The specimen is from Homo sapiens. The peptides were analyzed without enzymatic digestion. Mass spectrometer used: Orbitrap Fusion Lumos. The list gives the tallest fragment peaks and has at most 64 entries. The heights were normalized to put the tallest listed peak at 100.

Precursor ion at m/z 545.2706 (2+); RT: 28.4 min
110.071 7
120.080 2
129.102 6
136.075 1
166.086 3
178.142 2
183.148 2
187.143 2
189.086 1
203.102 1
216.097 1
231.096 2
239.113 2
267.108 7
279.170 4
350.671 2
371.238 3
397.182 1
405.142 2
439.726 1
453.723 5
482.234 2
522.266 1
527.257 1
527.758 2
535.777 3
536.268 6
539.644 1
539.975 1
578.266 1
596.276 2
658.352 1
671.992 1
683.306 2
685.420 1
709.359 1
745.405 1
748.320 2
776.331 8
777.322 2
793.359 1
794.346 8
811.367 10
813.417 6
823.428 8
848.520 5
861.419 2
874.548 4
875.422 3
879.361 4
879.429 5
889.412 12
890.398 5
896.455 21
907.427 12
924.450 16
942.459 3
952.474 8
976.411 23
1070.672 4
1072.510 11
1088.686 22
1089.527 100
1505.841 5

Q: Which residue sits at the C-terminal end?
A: Phenylalanine, written F.

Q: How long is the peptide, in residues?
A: Length: 9 residues.

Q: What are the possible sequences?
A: HESKNSQLF 0.99

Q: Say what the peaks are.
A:
166.09	y1
279.17	y2
823.43	y7
952.47	y8
267.11	b2
482.23	b4
596.28	b5
683.31	b6
811.37	b7
924.45	b8
578.27	b5-H2O
793.36	b7-H2O
794.35	b7-NH3
397.18	b7-H2O++
907.43	b8-NH3
453.72	b8-H2O++
239.11	a2
896.46	a8
536.27	p-H2O++
1089.53	p
110.07	Imm-H
120.08	Imm-F

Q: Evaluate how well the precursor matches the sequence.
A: The calculated m/z equals 545.2698; accordingly, the error equals +1.4 ppm.

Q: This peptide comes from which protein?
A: Chromodomain Y-like protein (CDYL, Q9Y232), residues 159 to 167.

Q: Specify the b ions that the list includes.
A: b2, b4, b5, b6, b7 and b8.